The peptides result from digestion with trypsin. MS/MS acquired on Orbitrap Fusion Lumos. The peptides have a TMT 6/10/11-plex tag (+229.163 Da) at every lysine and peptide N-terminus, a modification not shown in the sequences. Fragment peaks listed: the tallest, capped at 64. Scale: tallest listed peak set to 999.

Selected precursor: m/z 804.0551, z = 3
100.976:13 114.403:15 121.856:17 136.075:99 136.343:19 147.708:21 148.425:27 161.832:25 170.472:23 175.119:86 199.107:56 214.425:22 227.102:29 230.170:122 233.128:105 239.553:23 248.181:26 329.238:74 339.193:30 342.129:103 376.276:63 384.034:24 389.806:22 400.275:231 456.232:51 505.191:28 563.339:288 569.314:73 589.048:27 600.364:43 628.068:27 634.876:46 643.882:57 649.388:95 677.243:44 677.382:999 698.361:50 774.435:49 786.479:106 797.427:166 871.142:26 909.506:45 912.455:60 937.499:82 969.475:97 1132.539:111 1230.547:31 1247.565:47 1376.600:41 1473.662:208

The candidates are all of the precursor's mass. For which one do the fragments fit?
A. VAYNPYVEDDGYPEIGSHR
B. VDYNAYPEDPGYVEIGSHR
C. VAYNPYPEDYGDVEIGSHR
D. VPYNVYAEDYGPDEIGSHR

The peptide is VAYNPYPEDYGDVEIGSHR (C). Looking at matched b and y ions, we get 11 for A, 6 for B, 17 for C and 5 for D.

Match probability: 0.99
What each peak is:
677.382,b4
563.339,b3
400.275,b2
1473.662,y13
797.427,y7
230.170,whole tag
1132.539,y10
342.129,int PED
136.075,imm(Y)
969.475,y9
649.388,a4
175.119,y1
937.499,b6
329.238,b1
569.314,y5
912.455,y8
199.107,int PE-CO
456.232,y4
698.361,y6
774.435,b5
1247.565,y11
909.506,a6
677.243,int PEDYGD
1376.600,y12
1230.547,y11-NH3
227.102,int PE
505.191,int YPED